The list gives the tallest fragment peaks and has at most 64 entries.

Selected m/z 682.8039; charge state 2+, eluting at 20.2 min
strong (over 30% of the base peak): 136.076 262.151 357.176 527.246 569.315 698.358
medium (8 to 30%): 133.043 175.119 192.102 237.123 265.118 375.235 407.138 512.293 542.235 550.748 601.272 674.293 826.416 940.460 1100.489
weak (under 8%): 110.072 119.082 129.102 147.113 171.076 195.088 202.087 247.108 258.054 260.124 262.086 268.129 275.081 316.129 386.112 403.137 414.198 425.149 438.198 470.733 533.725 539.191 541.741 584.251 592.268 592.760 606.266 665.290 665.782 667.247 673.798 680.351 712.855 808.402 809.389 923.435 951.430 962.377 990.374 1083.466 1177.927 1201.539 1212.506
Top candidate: YTC(cam)NQEGHISR, high, 99%
Calculated monoisotopic mass: 1363.5939 Da
Cleavages seen: 10 of 10
Source protein: Zinc knuckle domain protein (A0A0F7SHP6)
Protein positions: 168-178
Measured neutral mass: 1363.593 Da
Order not shown by the fragments: none
Annotated peaks: 110.072: imm H, 133.043: imm C(cam), 136.076: imm Y, 175.119: y1, 195.088: int. GH, 237.123: a2, 247.108: b2-18, 262.086: int. TC(cam), 262.151: y2, 265.118: b2, 275.081: int. C(cam)N, 375.235: y3, 403.137: int. C(cam)NQ, 407.138: b3-18, 425.149: b3, 470.733: y8^2, 512.293: y4, 539.191: b4, 541.741: y9-18^2, 542.235: y9-17^2, 550.748: y9^2, 569.315: y5, 592.268: y10-18^2, 592.760: y10-17^2, 601.272: y10^2, 667.247: b5, 673.798: precursor-18^2, 674.293: precursor-17^2, 680.351: y6-18, 698.358: y6, 808.402: y7-18, 809.389: y7-17, 826.416: y7, 923.435: y8-17, 940.460: y8, 962.377: a8, 990.374: b8, 1083.466: y9-17, 1100.489: y9, 1201.539: y10

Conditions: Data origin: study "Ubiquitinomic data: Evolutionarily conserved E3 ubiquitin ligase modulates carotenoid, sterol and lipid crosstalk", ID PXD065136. Sample species: Phaffia rhodozyma. Protease: trypsin. Note that the data were acquired on Q Exactive HF-X with HCD fragmentation.